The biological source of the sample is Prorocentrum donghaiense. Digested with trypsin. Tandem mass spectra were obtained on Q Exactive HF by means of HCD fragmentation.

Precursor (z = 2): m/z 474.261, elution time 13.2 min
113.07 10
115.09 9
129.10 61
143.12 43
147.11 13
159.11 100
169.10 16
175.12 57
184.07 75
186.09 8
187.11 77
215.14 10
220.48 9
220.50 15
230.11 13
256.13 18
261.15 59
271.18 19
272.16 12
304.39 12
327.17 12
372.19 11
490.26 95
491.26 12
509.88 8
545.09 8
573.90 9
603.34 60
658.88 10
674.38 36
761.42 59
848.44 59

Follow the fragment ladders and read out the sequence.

Precursor: m/z 474.261; charge: 2+; neutral mass: 946.507 Da.

From a start of water plus a proton (19.018), the y ions read from the C-terminal end:
y1 147.11: +128.09 = K
y2 261.15: +114.04 = N
y4 490.26: +229.11 = a gap, perhaps Q + T
y5 603.34: +113.08 = L/I
y6 674.38: +71.04 = A
y7 761.42: +87.04 = S
y8 848.44: +87.02 = S
From the last y ion up to MH+: 99.07 = V

Sequence with mass gaps: VSSAL[229.11]NK. L = Leu or Ile.

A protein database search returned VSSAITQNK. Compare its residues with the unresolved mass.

229.11 Da is TQ, whose residues add up to 229.106.
Its calculated mass is 946.508 Da, and the precursor gives 946.507.

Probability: 0.99
Explained peaks: [(129.10, "y1-H2O+"), (147.11, "y1+"), (159.11, "a2+"), (169.10, "b2-H2O+"), (187.11, "b2+"), (215.14, "int(IT)"), (230.11, "int(TQ)"), (256.13, "b3-H2O+"), (261.15, "y2+"), (272.16, "int(SAI)"), (327.17, "b4-H2O+"), (372.19, "y3-NH3+"), (490.26, "y4+"), (603.34, "y5+"), (674.38, "y6+"), (761.42, "y7+"), (848.44, "y8+")]